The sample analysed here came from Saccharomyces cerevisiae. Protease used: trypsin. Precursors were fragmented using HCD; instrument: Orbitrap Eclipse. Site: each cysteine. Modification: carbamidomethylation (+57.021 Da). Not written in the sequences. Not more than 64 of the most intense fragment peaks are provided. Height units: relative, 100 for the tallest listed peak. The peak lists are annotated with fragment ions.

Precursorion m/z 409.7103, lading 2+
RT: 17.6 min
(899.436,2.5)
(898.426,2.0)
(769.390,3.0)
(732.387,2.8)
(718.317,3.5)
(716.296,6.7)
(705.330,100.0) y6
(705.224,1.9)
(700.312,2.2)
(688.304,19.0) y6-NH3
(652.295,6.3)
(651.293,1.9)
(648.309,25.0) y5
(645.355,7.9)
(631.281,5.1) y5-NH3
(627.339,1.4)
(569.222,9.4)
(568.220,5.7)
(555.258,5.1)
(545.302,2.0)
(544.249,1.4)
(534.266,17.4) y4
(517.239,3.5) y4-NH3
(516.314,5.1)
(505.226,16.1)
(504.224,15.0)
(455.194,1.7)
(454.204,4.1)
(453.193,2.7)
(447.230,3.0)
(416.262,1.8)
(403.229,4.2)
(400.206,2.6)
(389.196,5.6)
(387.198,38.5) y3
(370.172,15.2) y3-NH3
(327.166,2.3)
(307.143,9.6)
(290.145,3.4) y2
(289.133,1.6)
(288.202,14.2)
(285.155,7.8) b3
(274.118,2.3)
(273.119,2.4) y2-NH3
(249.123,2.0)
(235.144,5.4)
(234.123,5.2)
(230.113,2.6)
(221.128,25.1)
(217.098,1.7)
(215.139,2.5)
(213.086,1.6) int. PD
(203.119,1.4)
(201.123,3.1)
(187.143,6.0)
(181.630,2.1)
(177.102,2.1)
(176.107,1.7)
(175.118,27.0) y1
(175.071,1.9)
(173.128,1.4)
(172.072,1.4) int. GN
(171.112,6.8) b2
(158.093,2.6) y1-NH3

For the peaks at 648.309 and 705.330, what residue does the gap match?
A residue mass of 57.021, that of glycine (G), matches the observed gap of 57.021.

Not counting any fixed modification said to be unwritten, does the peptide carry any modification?
Negative.

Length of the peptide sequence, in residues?
The peptide is 7 residues long.

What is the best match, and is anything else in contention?
IGNFPDR (confidence 0.99)

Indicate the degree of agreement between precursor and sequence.
-2.7 ppm, based on a calculated m/z of 409.7114.

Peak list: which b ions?
b2 and b3.

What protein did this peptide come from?
Endoplasmic oxidoreductin-1 (ERO1, Q03103), residues 261 to 267.

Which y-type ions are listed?
y1, y2, y3, y4, y5 and y6.